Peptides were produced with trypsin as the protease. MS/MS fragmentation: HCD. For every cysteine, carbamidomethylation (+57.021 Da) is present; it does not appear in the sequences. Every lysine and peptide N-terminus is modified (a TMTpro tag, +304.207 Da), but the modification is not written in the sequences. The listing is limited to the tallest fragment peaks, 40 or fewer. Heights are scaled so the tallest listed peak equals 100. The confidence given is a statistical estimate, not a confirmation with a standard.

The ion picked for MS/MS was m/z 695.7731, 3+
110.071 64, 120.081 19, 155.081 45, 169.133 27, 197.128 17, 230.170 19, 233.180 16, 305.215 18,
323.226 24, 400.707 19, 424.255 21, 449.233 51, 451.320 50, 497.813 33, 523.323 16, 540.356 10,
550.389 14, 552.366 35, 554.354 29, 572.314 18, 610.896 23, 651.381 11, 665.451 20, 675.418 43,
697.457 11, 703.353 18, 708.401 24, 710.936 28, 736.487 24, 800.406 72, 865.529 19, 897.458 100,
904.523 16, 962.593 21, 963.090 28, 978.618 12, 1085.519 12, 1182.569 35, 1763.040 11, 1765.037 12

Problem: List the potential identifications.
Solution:
1. KQELLEALTK - almost certain

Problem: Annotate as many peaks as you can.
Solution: 451.320 = y1 | 675.418 = b6++ | 552.366 = y2 | 497.813 = b3++ | 554.354 = b4++ | 710.936 = b7++ | 736.487 = y4 | 610.896 = b5++ | 665.451 = y3 | 865.529 = y5 | 305.215 = tag ion | 978.618 = y6